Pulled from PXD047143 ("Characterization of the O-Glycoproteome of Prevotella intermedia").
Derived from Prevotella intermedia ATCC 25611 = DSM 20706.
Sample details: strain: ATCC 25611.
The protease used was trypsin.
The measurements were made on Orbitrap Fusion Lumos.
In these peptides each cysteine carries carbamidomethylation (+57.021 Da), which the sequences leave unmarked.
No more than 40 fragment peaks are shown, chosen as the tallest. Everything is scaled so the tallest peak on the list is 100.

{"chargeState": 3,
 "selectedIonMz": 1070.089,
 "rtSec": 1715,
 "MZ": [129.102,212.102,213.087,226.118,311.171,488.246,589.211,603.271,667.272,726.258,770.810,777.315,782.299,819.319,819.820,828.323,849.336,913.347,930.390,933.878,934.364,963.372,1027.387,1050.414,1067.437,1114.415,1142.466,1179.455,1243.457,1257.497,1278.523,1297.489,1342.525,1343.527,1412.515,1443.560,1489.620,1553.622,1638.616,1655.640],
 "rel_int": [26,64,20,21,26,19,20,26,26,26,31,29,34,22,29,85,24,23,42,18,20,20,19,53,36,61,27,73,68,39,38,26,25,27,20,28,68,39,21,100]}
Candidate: DKDDDNARPDDEGPDPNVESNMDDTM(ox)ER (0.99)
Matched intensity: 88%
Bond coverage: 14 of 27
Precursor neutral mass: 3207.245 Da
Order not fixed by the main ion series: D1-D5, N6-R8, P9-D10, E12-G13, P16-N17, D24-R28
Labelled peaks: 1655.640 = b15, 828.323 = b15++, 1179.455 = y10-CH4SO, 1489.620 = y13-CH4SO, 1243.457 = y10, 212.102 = int(PN), 1114.415 = y9, 1050.414 = y9-CH4SO, 930.390 = b8, 1257.497 = b11, 1553.622 = y13, 1278.523 = y11-CH4SO, 782.299 = y6, 770.810 = b14++, 777.315 = y13++, 819.820 = b15-NH3++, 1443.560 = b13, 1343.527 = y11 isotope, 1142.466 = b10, 311.171 = int(PNV), 603.271 = y5-CH4SO, 667.272 = y5, 1342.525 = y11, 849.336 = y7-CH4SO, 913.347 = y7, 819.319 = b15-H2O++, 1638.616 = b15-NH3, 226.118 = b2-H2O, 213.087 = int(PD), 589.211 = b5, 488.246 = y4-CH4SO, 1027.387 = y8, 933.878 = b17++